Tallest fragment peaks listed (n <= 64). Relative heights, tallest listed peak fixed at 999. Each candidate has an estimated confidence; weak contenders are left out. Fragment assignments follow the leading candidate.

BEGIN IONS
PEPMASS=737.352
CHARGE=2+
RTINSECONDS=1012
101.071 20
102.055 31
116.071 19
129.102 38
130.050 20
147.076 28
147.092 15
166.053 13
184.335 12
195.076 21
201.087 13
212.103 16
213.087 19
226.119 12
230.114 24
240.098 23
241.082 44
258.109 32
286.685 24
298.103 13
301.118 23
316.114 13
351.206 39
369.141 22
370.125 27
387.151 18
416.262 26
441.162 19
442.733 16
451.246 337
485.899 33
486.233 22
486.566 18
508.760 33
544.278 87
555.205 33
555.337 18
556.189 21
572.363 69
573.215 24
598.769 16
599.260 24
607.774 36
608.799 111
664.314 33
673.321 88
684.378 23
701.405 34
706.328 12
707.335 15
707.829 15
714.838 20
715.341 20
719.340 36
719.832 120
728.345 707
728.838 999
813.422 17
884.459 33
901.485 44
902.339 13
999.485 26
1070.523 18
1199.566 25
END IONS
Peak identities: 147.076 is y1; 416.262 is y3; 572.363 is y4; 701.405 is y5; 901.485 is y7; 451.246 is y7++; 508.760 is y8++; 544.278 is y9++; 608.799 is y10++; 673.321 is y11++; 258.109 is b2; 387.151 is b3; 573.215 is b5; 902.339 is b8; 607.774 is b10++; 664.314 is b11++; 130.050 is y1-NH3; 555.337 is y4-NH3; 684.378 is y5-NH3; 813.422 is y6-NH3; 884.459 is y7-NH3; 442.733 is y7-NH3++; 999.485 is y8-NH3; 1070.523 is y9-NH3; 1199.566 is y10-NH3; 240.098 is b2-H2O; 241.082 is b2-NH3; 369.141 is b3-H2O; 370.125 is b3-NH3; 441.162 is b4-NH3; 555.205 is b5-H2O; 556.189 is b5-NH3; 598.769 is b10-H2O++; 599.260 is b10-NH3++; 101.071 is a1; 230.114 is a2; 728.345 is prec-H2O++; 728.838 is prec-NH3++; 201.087 is int. EA; 298.103 is int. EAD-H2O; 316.114 is int. EAD; 486.233 is int. AEER; 102.055 is Imm-E
Candidate peptides:
#1 QEEADAEERRLQ: 99%
Modified residues: none
Matched intensity: 86%
Cleavages seen: 10 of 11
Protein: Neurosecretory protein VGF (Vgf, Q0VGU4)
Protein's organism: Mus musculus
Stretches of unproven order: A6-E7

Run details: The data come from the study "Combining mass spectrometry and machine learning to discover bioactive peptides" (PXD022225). Origin (species): Mus musculus. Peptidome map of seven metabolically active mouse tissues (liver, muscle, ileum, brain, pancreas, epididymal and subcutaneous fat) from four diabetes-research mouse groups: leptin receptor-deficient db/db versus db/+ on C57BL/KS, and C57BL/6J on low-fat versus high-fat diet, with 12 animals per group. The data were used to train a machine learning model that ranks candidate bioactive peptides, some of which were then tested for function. Experimental condition: material: brain; strain: C57BL/KS; genotype: Lepr db/+; health: lean control; time: age 15 weeks. The workflow contained no protease digestion step. Method used for fragmentation: HCD.